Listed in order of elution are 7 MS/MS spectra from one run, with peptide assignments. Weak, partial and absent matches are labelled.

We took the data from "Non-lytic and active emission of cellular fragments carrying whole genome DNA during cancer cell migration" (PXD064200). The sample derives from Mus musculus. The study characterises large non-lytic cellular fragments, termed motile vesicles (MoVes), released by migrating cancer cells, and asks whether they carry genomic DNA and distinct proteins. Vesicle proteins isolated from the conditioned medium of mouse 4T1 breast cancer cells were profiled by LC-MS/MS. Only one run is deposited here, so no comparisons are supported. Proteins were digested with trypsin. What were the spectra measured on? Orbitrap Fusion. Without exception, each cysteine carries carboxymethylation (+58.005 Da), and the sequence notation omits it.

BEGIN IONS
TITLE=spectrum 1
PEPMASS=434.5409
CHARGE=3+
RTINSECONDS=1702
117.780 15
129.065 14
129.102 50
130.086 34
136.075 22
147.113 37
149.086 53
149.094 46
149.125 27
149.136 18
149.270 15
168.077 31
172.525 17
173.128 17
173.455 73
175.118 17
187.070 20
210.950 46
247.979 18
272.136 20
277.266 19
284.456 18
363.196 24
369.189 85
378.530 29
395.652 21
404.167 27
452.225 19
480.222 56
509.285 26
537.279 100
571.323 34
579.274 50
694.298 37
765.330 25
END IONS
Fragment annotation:
- 175.118: y1
- 272.136: b2
- 363.196: y3
- 369.189: b3
- 509.285: a5
- 537.279: b5
- 579.274: y5
- 694.298: y6
- 765.330: y7
Top candidate: RDPPAADS[Formyl]TTSR
Estimated probability: 0.60
Other possibilities: RDPPAADST[Formyl]TSR (0.20); RDPPAADSTTS[Formyl]R (0.05); none of these (0.15)

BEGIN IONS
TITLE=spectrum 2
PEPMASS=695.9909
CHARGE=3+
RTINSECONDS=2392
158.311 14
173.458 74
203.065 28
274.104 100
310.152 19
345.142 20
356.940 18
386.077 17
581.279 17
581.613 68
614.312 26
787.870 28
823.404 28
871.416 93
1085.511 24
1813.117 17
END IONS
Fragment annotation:
- 203.065: b2
- 274.104: b3
- 345.142: b4
- 614.312: y6
- 871.416: y18^2
- 1085.511: y11
Top candidate: SDAAPAASDSKPSSAEPAPS[Formyl]SK
Estimated probability: 0.20
Other possibilities: SDAAPAASDSKPSSAEPAPSS[Formyl]K (0.20); none of these (0.60)

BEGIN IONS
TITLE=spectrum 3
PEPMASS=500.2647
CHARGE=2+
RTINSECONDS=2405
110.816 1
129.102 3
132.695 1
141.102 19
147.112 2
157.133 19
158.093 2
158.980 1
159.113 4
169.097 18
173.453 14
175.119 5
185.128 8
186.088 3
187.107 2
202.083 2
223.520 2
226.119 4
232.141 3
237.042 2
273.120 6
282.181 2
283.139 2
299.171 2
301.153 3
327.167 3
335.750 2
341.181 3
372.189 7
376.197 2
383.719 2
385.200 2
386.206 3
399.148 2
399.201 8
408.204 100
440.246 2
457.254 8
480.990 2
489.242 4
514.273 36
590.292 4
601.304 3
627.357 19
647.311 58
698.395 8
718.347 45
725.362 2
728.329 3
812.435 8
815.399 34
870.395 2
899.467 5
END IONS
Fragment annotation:
- 141.102: internal PA-CO
- 157.133: a2
- 158.093: y1-NH3
- 169.097: internal PA
- 175.119: y1
- 185.128: b2
- 226.119: internal PAG
- 282.181: b3
- 327.167: internal PAGT
- 399.201: y8-H2O^2
- 408.204: y8^2
- 489.242: y4
- 590.292: y5
- 647.311: y6
- 718.347: y7
- 815.399: y8
Top candidate: ALPAGTS[Formyl]AQR
Estimated probability: 0.85
Other possibilities: none of these (0.15)
Elemental formula: C41H70N14O15
Mass error: +0.3 ppm
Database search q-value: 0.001

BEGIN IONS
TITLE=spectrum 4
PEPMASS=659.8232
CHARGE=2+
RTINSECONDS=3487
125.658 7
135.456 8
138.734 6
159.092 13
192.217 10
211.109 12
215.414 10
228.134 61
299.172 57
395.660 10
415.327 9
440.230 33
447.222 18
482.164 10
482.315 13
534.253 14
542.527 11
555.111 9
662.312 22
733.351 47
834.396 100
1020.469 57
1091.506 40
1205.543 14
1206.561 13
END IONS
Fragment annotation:
- 159.092: Imm-W
- 211.109: b2-NH3
- 228.134: b2
- 299.172: b3
- 447.222: y4
- 534.253: y5
- 662.312: y6
- 733.351: y7
- 834.396: y8
- 1020.469: y9
- 1091.506: y10
- 1205.543: y11
Top candidate: INAWTAQSNS[Formyl]AK
Estimated probability: 0.80
Other possibilities: INAWTAQS[Formyl]NSAK (0.05); none of these (0.15)
Protein match: Lactadherin (Mfge8, P21956)
Location: 353-364
Species: Mus musculus

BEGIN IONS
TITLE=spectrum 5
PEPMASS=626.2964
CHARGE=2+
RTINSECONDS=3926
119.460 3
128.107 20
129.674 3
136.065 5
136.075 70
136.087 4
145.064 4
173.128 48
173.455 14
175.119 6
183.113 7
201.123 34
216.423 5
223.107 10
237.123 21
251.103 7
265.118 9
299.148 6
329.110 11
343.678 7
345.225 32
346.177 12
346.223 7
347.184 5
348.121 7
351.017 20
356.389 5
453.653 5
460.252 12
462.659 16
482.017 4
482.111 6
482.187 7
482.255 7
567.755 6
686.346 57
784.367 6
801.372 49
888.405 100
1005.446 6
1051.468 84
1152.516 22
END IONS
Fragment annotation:
- 136.075: Imm-Y
- 173.128: a2
- 175.119: y1
- 183.113: b2-H2O
- 201.123: b2
- 223.107: internal YS-CO
- 237.123: internal TY-CO
- 251.103: internal YS
- 265.118: internal TY
- 343.678: y6^2
- 345.225: y3
- 346.177: b3-H2O
- 460.252: y4
- 567.755: y10-H2O^2
- 686.346: y6
- 801.372: y7
- 888.405: y8
- 1051.468: y9
- 1152.516: y10
Top candidate: VTYSS[Formyl]PEDGIR
Estimated probability: 0.90
Elemental formula: C53H82N14O21
Mass error: +0.3 ppm
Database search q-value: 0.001

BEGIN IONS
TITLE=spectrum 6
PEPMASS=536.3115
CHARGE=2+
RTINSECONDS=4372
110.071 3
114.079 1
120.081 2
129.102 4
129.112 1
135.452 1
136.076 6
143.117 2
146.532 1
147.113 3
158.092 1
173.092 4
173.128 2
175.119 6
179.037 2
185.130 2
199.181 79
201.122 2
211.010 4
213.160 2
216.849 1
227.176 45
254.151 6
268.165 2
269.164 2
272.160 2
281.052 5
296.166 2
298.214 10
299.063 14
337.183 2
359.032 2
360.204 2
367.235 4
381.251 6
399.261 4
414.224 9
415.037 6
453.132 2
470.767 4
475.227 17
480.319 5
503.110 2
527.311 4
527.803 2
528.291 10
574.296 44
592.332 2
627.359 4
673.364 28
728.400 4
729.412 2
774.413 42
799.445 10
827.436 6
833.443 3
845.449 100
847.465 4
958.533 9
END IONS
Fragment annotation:
- 158.092: y1-NH3
- 173.092: internal AT
- 173.128: internal TV-CO
- 175.119: y1
- 185.130: internal LA
- 199.181: a2
- 201.122: internal TV
- 227.176: b2
- 254.151: internal ATV-H2O
- 272.160: internal ATV
- 298.214: b3
- 337.183: y6^2
- 360.204: y3
- 381.251: b4-H2O
- 399.261: b4
- 414.224: y8-H2O^2
- 470.767: y9-H2O^2
- 475.227: y4
- 480.319: b5-H2O
- 527.311: prec-H2O^2
- 527.803: prec-NH3^2
- 574.296: y5
- 673.364: y6
- 774.413: y7
- 827.436: y8-H2O
- 845.449: y8
- 958.533: y9
Top candidate: LLATVVS[Formyl]GQR
Estimated probability: 0.90
Elemental formula: C46H82N14O15
Mass error: +0.0 ppm
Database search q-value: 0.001

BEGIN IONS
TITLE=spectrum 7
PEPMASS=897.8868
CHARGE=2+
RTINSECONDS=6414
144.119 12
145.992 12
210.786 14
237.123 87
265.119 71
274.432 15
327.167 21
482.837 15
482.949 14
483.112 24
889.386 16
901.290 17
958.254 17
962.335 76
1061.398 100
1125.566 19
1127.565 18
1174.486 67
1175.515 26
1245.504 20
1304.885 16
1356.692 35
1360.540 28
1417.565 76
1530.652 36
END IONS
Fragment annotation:
- 237.123: a2
- 265.119: b2
- 889.386: prec-NH3^2
- 962.335: y8
- 1061.398: y9
- 1174.486: y10
- 1245.504: y11
- 1360.540: y12
- 1417.565: y13
- 1530.652: y14
Top candidate: TYLGN[Deamidated]ALVCTCYGGSR
Estimated probability: 0.90
Elemental formula: C75H115N19O28S2
Mass error: -0.6 ppm
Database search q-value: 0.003
Protein match: Fibronectin (Fn1, P11276)
Location: 69-84
Species: Mus musculus